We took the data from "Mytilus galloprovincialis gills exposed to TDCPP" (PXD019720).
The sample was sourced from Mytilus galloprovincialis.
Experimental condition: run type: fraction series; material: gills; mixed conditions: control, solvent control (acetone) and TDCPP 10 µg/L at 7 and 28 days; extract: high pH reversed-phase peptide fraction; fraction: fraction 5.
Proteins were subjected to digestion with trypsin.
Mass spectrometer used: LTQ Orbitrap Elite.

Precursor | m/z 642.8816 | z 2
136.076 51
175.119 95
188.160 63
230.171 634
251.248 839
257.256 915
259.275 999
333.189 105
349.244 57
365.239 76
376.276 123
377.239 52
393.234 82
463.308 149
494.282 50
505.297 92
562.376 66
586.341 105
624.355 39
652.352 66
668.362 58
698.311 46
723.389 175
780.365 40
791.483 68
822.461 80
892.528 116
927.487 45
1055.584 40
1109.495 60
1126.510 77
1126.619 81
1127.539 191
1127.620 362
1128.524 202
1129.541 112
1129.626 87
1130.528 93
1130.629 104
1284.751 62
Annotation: 376.276 -> y1 +K[TMT6plex], 463.308 -> y2 +S, 562.376 -> y3 +V, 791.483 -> y6 +GTA, 892.528 -> y7 +T, 393.234 -> b1 +[TMT6plex]-Y, 494.282 -> b2 +T, 652.352 -> b4 +GT, 723.389 -> b5 +A, 822.461 -> b6 +V, 365.239 -> a1, 624.355 -> a4, 1284.751 -> p, 136.076 -> immonium Y, 230.171 -> whole tag
Ranked matches:
- [TMT6plex]-YTGTAVSK[TMT6plex] (99%)
Formula: C52[13C]8H99N11[15N]2O17
Monoisotopic mass: 1283.7491 Da
Intensity explained: 27%
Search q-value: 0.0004
Protein match: Fibulin-1 (MGAL_10B031799, A0A8B6GX54)
Taxon: Mytilus galloprovincialis